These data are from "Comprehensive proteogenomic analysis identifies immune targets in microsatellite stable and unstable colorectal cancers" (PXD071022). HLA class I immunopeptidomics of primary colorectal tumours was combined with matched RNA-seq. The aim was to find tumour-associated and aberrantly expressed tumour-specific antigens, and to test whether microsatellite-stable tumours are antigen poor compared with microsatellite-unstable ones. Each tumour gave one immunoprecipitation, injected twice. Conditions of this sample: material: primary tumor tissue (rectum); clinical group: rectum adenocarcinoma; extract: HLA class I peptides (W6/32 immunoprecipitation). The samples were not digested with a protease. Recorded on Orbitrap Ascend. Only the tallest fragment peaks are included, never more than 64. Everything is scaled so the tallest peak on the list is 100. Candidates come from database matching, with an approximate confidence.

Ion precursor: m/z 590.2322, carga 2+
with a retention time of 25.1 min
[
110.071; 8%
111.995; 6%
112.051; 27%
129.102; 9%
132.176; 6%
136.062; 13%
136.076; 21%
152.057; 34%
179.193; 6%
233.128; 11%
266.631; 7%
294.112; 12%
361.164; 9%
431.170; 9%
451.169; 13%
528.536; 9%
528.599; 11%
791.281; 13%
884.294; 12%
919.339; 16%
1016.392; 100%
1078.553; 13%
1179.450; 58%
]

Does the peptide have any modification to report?
Yes, oxidation on M9.

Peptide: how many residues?
The peptide is 9 residues long.

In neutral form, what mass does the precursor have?
Taking the proton mass 1.00728 off the m/z and then multiplying by 2 gives 1178.450 Da.

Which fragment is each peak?
1016.39 [y(8)]; 1179.45 [p]; 136.08 [Y immonium]; 919.34 [y(7)]; 451.17 [y(7)-H2O^2]; 791.28 [y(6)]; 294.11 [y(2)]; 233.13 [a(2)]; 431.17 [y(3)]; 110.07 [H immonium]

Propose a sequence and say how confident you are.
YPQDNMHQM[Oxidation] (confident)

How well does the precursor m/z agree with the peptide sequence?
The m/z should be 590.2315 in theory, so the error is +1.2 ppm.